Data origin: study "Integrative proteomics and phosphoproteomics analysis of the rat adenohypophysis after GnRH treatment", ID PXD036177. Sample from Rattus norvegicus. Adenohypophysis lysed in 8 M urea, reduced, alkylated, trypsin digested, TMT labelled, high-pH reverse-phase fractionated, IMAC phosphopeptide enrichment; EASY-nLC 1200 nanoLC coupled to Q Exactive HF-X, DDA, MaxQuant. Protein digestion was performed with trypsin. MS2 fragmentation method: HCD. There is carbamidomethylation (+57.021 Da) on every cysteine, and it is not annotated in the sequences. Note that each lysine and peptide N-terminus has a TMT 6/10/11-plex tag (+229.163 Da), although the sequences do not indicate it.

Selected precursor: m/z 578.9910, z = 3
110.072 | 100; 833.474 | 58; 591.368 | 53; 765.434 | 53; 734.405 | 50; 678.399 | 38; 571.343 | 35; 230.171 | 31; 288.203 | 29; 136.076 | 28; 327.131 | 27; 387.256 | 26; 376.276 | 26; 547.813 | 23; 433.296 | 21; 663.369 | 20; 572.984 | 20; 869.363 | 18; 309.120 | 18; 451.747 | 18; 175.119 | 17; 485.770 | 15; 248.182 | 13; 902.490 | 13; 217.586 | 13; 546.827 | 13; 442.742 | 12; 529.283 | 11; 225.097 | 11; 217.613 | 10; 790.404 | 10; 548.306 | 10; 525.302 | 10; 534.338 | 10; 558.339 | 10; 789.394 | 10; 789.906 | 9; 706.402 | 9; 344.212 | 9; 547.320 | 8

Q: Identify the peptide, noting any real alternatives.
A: NVQYVHSSGTGK
Confidence in the match: 99%

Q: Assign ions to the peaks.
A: 110.072 imm. H; 136.076 imm. Y; 225.097 int HS; 230.171 tag ion; 344.212 b(1)+; 376.276 y(1)+; 433.296 y(2)+; 442.742 y(7)-H2O++; 451.747 y(7)++; 485.770 b(6)++; 529.283 b(7)++; 534.338 y(3)+; 571.343 b(3)+; 572.984 precursor-H2O+++; 591.368 y(4)+; 678.399 y(5)+; 734.405 b(4)+; 765.434 y(6)+; 833.474 b(5)+; 902.490 y(7)+

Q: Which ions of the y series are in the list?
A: y1, y2, y3, y4, y5, y6 and y7.